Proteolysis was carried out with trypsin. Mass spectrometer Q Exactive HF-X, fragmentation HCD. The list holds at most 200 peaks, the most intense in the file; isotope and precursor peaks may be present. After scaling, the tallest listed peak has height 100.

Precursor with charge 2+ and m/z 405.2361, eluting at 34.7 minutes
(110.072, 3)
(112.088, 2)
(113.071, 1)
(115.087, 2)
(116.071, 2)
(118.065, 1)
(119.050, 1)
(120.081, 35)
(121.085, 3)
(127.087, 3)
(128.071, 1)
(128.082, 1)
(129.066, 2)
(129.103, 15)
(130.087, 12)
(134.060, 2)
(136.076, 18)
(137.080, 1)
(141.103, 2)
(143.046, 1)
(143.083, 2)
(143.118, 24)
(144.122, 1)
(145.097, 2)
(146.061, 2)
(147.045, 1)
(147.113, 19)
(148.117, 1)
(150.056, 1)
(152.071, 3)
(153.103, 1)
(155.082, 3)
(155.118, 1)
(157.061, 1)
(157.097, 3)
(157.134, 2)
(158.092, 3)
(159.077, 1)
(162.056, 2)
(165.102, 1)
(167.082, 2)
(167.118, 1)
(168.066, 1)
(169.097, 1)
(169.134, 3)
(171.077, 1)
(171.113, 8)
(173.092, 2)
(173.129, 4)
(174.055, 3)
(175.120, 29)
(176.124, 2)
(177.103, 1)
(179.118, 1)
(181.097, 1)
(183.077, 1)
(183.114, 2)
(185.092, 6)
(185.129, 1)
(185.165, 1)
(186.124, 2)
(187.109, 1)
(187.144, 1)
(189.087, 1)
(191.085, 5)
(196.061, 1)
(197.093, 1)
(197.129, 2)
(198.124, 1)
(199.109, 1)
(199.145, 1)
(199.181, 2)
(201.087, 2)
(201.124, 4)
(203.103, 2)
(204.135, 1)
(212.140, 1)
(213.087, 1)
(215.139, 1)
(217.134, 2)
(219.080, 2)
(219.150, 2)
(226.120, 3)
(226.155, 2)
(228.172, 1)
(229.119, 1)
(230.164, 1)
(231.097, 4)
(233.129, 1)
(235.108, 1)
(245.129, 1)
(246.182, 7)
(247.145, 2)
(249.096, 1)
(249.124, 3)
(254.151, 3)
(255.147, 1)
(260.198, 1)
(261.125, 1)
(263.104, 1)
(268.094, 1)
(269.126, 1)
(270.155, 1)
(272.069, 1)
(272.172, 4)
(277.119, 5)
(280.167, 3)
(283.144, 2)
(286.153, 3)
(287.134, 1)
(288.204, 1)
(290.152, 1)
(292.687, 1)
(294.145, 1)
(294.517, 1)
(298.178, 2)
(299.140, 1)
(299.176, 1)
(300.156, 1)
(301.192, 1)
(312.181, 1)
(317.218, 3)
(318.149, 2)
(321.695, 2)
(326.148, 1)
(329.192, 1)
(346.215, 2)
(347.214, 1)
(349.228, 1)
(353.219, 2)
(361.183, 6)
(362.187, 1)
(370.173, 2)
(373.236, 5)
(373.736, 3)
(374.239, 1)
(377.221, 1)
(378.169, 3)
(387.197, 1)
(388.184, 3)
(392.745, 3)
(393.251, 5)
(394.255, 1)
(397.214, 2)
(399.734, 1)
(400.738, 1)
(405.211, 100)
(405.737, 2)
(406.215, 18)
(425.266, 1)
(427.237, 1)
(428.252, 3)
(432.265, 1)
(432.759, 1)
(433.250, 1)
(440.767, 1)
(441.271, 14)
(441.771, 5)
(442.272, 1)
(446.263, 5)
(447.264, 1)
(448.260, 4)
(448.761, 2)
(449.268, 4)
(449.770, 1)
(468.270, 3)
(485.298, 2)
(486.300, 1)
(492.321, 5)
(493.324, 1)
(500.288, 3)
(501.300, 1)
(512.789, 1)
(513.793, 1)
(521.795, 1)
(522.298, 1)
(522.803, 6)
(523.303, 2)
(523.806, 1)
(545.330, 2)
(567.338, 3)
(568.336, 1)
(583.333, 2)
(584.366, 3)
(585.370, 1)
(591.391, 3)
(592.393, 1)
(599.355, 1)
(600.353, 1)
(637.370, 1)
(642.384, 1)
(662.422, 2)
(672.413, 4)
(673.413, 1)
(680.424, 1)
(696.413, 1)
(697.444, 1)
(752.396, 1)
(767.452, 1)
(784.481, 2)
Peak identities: 147.113 -> y1, 246.182 -> y2, 393.251 -> y3, 492.321 -> y4, 591.391 -> y5, 662.422 -> y6, 219.080 -> b2, 318.149 -> b3, 129.103 -> y1-H2O, 130.087 -> y1-NH3, 228.172 -> y2-H2O, 155.082 -> b2-CH4SO, 254.151 -> b3-CH4SO, 353.219 -> b4-CH4SO, 500.288 -> b5-CH4SO, 599.355 -> b6-CH4SO, 191.085 -> a2, 290.152 -> a3, 373.236 -> parent-CH4SO²⁺, 346.215 -> int VVF, 120.081 -> imm(F), 121.085 -> imm(F)+i, 148.117 -> y1+i, 373.736 -> parent-CH4SO²⁺+i, 374.239 -> parent-CH4SO²⁺+2i, 394.255 -> y3+i, 493.324 -> y4+i, 592.393 -> y5+i, 600.353 -> b6-CH4SO+i
Putative peptide: M(ox)AVVFVK
Confidence: firm, 99%
Modified residues: oxidation on M1 | Elemental formula: C38H64N8O9S | Error: +7.3 ppm | Matched intensity: 22% | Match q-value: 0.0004 | Order taken from the database: none